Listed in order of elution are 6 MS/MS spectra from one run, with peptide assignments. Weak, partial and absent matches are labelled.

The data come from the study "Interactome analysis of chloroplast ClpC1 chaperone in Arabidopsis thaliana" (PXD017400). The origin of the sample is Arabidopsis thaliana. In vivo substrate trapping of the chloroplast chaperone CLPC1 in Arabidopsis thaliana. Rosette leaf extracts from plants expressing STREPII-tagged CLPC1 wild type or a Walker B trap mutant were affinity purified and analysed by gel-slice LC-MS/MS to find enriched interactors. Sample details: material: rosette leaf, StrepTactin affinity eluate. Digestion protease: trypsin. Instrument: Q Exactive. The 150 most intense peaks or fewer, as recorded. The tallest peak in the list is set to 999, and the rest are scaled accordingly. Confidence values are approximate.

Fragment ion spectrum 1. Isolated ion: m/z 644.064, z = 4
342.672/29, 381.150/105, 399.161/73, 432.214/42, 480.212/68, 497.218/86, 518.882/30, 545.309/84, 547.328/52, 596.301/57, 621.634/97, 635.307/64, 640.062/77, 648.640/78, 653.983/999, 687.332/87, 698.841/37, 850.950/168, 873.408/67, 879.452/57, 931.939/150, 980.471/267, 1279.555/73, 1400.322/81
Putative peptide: QGETVVPGGTGGHSLE(cam)AQEHLAEGR 15%; else QGETVVPGGTGGHSLEAQE(cam)HLAEGR 15%; else QGETVVPGGTGGHSLEAQEH(cam)LAEGR 5%
Assigned peaks (best match):
- y(4), 432.214
- y(5), 545.309
- y(12)^2, 698.841
- y(18)^2, 931.939
- y(18)^3, 621.634
- y(19)^2, 980.471
- y(19)^3, 653.983
- b(6)-18, 596.301
- b(18)-17^2, 873.408

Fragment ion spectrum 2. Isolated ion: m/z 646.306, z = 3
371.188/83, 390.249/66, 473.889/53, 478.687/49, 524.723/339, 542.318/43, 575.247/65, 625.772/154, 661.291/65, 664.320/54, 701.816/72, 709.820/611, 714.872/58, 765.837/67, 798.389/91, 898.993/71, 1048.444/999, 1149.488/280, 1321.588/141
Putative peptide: LLYEPATTPC(cam)GHTFC(cam)R(me) 35%
Assigned peaks:
- y(8), 1048.444
- y(8)^2, 524.723
- y(9), 1149.488
- y(9)^2, 575.247
- y(10)^2, 625.772
- y(11), 1321.588
- y(11)^2, 661.291
- y(12)^2, 709.820
- PATT internal, 371.188

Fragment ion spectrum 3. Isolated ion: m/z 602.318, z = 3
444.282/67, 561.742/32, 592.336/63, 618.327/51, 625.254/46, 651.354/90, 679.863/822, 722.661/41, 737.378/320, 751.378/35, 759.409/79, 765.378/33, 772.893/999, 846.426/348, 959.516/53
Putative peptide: LFADGPTTIRDVASWR 90%
Elemental formula: C81H125N23O24
Calculated monoisotopic mass: 1803.9268 Da
Termini: one end was not made by the enzyme
Assigned peaks:
- y(5), 618.327
- y(11)^2, 651.354
- y(12)^2, 679.863
- y(13)^2, 737.378
- y(14)^2, 772.893
- y(15)^2, 846.426

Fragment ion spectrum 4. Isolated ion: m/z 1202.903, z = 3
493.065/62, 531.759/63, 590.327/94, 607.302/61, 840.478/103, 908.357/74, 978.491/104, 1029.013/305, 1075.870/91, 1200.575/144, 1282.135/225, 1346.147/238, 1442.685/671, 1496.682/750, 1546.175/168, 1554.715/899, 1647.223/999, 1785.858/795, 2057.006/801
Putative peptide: IVVWDGDEEYDQVTGIETITQEEDHLTQVSR as its M+2 isotope 90%
Elemental formula: C155H238N40O59
Calculated monoisotopic mass: 3603.6853 Da
Assigned peaks:
- y(5), 590.327
- y(7), 840.478
- y(10)^2, 607.302
- y(12), 1442.685
- y(15), 1785.858
- y(17)^2, 978.491
- y(18), 2057.006
- y(18)^2, 1029.013
- y(23)^2, 1346.147
- y(26)^2, 1496.682
- y(28)^2, 1647.223

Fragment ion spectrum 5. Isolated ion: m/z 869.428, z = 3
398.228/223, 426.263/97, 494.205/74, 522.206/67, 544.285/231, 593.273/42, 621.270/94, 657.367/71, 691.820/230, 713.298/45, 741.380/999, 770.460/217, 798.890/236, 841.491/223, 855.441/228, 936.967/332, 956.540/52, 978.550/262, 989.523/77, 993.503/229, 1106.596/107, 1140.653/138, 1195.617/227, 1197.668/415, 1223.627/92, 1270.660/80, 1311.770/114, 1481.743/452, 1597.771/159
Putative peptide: GDYWVLYIDPDYQHALIGQPSR 99%
Elemental formula: C121H172N30O35
Calculated monoisotopic mass: 2605.2601 Da
Termini: one end was not made by the enzyme
Assigned peaks:
- y(5), 544.285
- y(6), 657.367
- y(7), 770.460
- y(8), 841.491
- y(9), 978.550
- y(10), 1106.596
- y(13), 1481.743
- y(13)^2, 741.380
- y(14)^2, 798.890
- y(15)^2, 855.441
- y(16)^2, 936.967
- y(17)^2, 993.503
- b(4), 522.206
- b(5), 621.270
- a(4), 494.205
- a(5), 593.273

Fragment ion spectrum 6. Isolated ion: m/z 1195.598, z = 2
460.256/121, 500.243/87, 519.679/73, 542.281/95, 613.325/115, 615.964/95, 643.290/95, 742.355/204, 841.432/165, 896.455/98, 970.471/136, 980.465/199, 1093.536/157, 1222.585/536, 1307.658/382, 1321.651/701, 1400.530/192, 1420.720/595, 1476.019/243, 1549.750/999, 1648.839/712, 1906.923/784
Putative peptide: VAEIAEEVEVVEIEDFEELAK 90%
Elemental formula: C106H168N22O40
Calculated monoisotopic mass: 2389.1788 Da
Termini: one end was not made by the enzyme
Assigned peaks:
- y(8), 980.465
- y(9), 1093.536
- y(10), 1222.585
- y(11), 1321.651
- y(12), 1420.720
- y(13), 1549.750
- y(14), 1648.839
- y(16), 1906.923
- b(6), 613.325
- b(7), 742.355
- b(8), 841.432
- b(9), 970.471